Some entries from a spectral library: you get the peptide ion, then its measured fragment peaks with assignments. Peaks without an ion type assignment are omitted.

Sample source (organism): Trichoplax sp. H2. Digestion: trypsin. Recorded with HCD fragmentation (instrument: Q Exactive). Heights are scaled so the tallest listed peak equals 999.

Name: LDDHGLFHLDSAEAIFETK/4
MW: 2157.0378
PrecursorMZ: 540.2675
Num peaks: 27
229.118 71 b2
230.150 214 y2-H2O
248.160 863 y2
249.124 90 int FE-CO
262.640 73 y4++
272.124 57 int AEA
277.117 225 int FE
359.190 450 y3-H2O
377.202 187 y3
459.221 53 b8-H2O++
468.223 243 b8++
481.205 69 b4
524.271 999 y4
582.277 402 b10++
616.787 303 b11-H2O++
625.789 322 b11++
637.355 280 y5
652.304 411 b12-H2O++
661.314 209 b12++
708.387 188 y6
716.828 73 b13-H2O++
725.828 385 b13++
761.359 168 b14++
761.854 214 b14++ iso1
798.382 68 b7
935.433 63 b8
956.480 52 y17-H2O++
Confidence: 99%

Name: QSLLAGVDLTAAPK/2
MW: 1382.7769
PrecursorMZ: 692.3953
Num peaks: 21
101.071 327 a1
129.102 286 y1-H2O
130.086 156 y1-NH3
147.113 502 y1
173.128 517 int SL-CO
198.087 167 b2-H2O
199.180 160 int LL-CO
201.122 189 int SL
215.139 159 int LT
216.097 593 b2
227.175 202 int LL
244.165 859 y2
311.170 556 b3-H2O
315.201 140 y3
329.181 753 b3
424.255 157 b4-H2O
425.239 211 b4-NH3
442.269 167 b4
683.383 291 parent-H2O++
871.481 747 y9
942.515 999 y10
Confidence: 99%

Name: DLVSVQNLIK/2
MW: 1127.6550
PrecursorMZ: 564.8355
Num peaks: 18
84.045 144 immonium Q-NH3
84.081 134 immonium K-NH3
86.097 999 immonium L/I
87.056 59 immonium N
129.102 157 y1-H2O
130.086 137 y1-NH3
147.112 215 y1
201.123 903 a2
229.118 479 b2
260.197 132 y2
315.164 34 int SVQ
328.186 34 b3
397.207 50 b4-H2O
487.323 40 y4
615.379 71 y5
714.447 136 y6
801.484 285 y7
900.548 71 y8
Confidence: 99%

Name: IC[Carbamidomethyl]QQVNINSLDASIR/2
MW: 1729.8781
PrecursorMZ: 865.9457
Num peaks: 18
175.119 796 y1
246.127 285 a2
257.123 281 int QQ
274.122 922 b2
289.096 302 int C[Carbamidomethyl]Q
375.236 215 y3
417.153 237 int C[Carbamidomethyl]QQ
446.272 793 y4
516.223 271 int C[Carbamidomethyl]QQV
530.242 205 b4
561.296 180 y5
629.299 179 b5
761.415 260 y7
875.457 999 y8
953.450 869 b8-NH3
988.545 355 y9
1102.583 963 y10
1201.649 271 y11
Confidence: 99%

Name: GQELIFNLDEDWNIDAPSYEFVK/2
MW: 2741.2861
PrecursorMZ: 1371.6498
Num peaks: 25
298.104 58 b3-NH3
315.128 416 b3
371.192 41 int QEL
393.250 241 y3
411.186 89 b4-NH3
428.215 408 b4
477.201 72 int PSYE
513.302 76 a5
522.289 211 y4
541.297 96 b5
685.356 45 y5
688.372 52 b6
785.383 67 b7-NH3
869.439 999 y7
940.476 476 y8
1055.503 431 y9
1168.577 60 y10
1282.624 94 y11
1468.713 73 y12
1583.718 188 y13
1827.790 248 y15
1940.874 87 y16
2054.946 57 y17
2201.994 90 y18
2202.999 163 b19-H2O
Confidence: 99%